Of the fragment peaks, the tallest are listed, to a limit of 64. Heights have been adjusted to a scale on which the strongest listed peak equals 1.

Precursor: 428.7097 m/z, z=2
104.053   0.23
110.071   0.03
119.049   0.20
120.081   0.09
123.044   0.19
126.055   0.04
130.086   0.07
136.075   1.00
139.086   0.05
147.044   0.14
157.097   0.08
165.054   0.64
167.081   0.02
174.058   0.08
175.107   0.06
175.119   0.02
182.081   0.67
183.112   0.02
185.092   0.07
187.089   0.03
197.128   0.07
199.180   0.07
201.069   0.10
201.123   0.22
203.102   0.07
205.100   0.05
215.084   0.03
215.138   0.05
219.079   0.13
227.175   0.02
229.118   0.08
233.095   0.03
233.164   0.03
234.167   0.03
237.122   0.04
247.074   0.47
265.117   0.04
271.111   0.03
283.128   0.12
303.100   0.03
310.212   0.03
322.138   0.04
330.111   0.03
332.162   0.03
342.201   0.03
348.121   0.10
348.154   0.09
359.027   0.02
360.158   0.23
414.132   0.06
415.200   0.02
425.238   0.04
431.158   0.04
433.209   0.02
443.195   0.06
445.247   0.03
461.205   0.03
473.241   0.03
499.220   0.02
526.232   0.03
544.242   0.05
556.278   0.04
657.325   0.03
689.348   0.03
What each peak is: 182.081 y1; 283.128 y2; 247.074 b2; 360.158 b3; 473.241 b4; 265.117 y2-H2O; 556.278 b5-H2O; 657.325 b6-H2O; 219.079 a2; 332.162 a3; 445.247 a4; 175.107 internal TT-CO; 185.092 internal TT-H2O; 197.128 internal IT-H2O; 199.180 internal II-CO; 201.123 internal DI-CO; 203.102 internal TT; 215.138 internal IT; 227.175 internal II; 229.118 internal DI; 342.201 internal DII; 104.053 imm M; 136.075 imm Y
Candidate sequences:
1) MDIITTY (confidence 50%)
2) MDLLTTY (confidence 50%)
These differ only by I and L, which have the same mass.
Neutral mass: 855.405 Da

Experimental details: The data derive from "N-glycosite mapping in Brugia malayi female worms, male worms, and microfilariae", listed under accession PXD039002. Organism of origin: Brugia malayi. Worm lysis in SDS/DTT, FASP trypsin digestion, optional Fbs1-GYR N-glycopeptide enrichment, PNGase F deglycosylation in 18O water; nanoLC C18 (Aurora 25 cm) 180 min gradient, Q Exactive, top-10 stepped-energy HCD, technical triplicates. Recorded for this sample: material: microfilariae; time: microfilariae; treatment: PNGase F deglycosylation in 18O water; extract: total tryptic peptides (no enrichment). The peptides come from proteins digested with trypsin. Spectra from Q Exactive, fragmentation method HCD.